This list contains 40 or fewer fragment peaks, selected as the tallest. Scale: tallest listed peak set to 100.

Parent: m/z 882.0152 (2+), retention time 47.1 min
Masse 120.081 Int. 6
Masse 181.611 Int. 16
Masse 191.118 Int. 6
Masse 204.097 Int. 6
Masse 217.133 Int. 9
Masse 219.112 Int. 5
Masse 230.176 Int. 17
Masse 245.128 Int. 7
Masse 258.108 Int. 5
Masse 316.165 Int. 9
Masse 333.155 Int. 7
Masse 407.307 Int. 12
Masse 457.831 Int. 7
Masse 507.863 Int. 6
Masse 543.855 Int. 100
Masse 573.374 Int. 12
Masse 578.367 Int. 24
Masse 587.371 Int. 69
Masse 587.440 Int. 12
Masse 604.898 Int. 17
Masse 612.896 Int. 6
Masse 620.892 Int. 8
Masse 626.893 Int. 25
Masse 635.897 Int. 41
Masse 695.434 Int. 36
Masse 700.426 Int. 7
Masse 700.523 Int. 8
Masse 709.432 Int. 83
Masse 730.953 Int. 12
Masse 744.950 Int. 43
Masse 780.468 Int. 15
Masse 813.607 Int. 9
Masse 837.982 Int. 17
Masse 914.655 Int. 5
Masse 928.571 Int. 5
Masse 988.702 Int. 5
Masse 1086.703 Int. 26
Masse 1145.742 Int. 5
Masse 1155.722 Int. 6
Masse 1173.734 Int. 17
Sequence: [+229.1629]-K[+229.1629]LLTGDSPFAANA, 0.99
Theoretical neutral mass: 1762.0031 Da
Precursor mass error: +7.2 ppm
Protein match: Protein/nucleic acid deglycase HchA (hchA, Q8XB78)
Protein positions: 256-268
Protein's organism: Escherichia coli
Observed mass: 1762.016 Da
Ion assignments:
* 543.86 = b6++
* 709.43 = b9++
* 587.37 = b7++
* 744.95 = b10++
* 635.90 = b8++
* 1086.70 = b6+
* 626.89 = b8-H2O++
* 578.37 = b7-H2O++
* 1173.73 = b7+
* 780.47 = b11++
* 587.44 = b1+
* 813.61 = b3+
* 700.52 = b2+
* 700.43 = b9-H2O++
* 204.10 = y2+
* 1155.72 = b7-H2O+
* 120.08 = immonium F
* 1145.74 = a7+
* 914.66 = b4+
* 258.11 = y3-NH3+

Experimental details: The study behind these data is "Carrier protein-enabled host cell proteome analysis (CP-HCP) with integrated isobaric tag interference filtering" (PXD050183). Biological source: Escherichia coli. DH5-alpha E. coli grown in LB, lysed, trypsin-digested, TMT-labelled and multiplexed with varying carrier proteome and BSA; analysed on Orbitrap Fusion by data-dependent MS2 or SPS-MS3 with real-time search. Conditions of this sample: strain: DH5-alpha; material: cell lysate digest; medium: LB broth. For digestion, trypsin was used. Fragmentation: HCD; instrument: Orbitrap Fusion.